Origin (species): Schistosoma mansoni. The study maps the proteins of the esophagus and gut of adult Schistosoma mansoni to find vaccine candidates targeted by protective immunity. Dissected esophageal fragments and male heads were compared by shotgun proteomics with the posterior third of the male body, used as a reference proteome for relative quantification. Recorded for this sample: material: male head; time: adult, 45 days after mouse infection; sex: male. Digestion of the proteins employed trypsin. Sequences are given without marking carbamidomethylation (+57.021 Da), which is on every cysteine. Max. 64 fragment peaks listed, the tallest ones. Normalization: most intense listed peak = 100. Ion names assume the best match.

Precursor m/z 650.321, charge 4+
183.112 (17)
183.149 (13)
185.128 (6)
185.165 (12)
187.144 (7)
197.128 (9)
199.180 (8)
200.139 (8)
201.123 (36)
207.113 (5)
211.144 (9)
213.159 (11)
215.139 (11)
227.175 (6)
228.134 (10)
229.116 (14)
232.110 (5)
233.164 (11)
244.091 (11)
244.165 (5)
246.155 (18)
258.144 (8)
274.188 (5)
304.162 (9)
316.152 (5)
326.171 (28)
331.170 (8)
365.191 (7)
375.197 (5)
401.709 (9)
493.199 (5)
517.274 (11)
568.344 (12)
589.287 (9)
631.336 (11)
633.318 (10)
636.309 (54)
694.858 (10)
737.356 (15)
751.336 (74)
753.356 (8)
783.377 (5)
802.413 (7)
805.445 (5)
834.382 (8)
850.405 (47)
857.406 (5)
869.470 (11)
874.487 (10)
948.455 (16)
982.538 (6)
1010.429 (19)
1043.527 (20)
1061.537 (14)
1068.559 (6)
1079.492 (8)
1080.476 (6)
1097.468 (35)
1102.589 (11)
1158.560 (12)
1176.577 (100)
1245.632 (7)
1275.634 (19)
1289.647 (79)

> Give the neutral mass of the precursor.
2597.255 Da, the result of (m/z minus 1.00728) times 4.

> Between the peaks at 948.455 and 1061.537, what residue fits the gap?
The distance between the peaks is 113.082, which fits the residue mass of leucine or isoleucine (L/I), 113.084.

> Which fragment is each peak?
1289.647 b12 | 751.336 y6 | 636.309 y5 | 850.405 y7 | 201.123 int. LS | 1097.468 y9 | 326.171 int. PID | 1043.527 b10-H2O | 1010.429 y8 | 246.155 y2 | 183.112 int. LS-H2O | 948.455 b9 | 737.356 b7 | 229.116 int. ID | 1061.537 b10 | 183.149 int. PI-CO | 1158.560 b11-H2O | 185.165 int. LV-CO | 213.159 int. LV | 244.091 int. EN | 694.858 b13++ | 228.134 int. GGL | 211.144 int. PI | 834.382 b8-NH3 | 365.191 b4 | 375.197 y3

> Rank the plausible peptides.
HGGLKDENPIDLVLSCVDNFEAR
Conf.: very strong
Other possibilities: nothing close

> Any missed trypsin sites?
The count is 1, after K5.